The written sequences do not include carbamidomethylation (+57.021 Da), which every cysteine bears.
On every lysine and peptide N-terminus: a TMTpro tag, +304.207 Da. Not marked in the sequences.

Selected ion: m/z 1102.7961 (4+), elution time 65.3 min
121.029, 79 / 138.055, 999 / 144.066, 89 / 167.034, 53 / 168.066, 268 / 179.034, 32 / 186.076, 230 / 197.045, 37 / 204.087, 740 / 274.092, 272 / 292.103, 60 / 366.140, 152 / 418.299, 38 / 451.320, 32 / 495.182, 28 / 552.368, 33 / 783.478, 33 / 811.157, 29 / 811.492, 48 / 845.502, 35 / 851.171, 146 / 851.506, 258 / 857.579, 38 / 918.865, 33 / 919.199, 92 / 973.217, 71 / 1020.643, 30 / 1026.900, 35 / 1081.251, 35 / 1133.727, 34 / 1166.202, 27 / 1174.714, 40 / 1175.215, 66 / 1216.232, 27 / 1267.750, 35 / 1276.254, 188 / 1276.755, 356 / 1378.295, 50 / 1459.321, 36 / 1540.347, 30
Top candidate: unassigned
Observed mass: 4407.155 Da

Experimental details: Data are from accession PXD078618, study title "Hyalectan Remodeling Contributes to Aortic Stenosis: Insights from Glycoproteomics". The analysed material came from Homo sapiens. Recorded for this sample: material: aortic valve leaflet; extract: guanidine HCl extract, glycopeptide enriched (HILIC-Z); multiplexed groups: control valve, noncalcified and calcified regions of diseased valve, pooled reference. The digestion used trypsin. MS/MS on Orbitrap Ascend, fragmentation by HCD.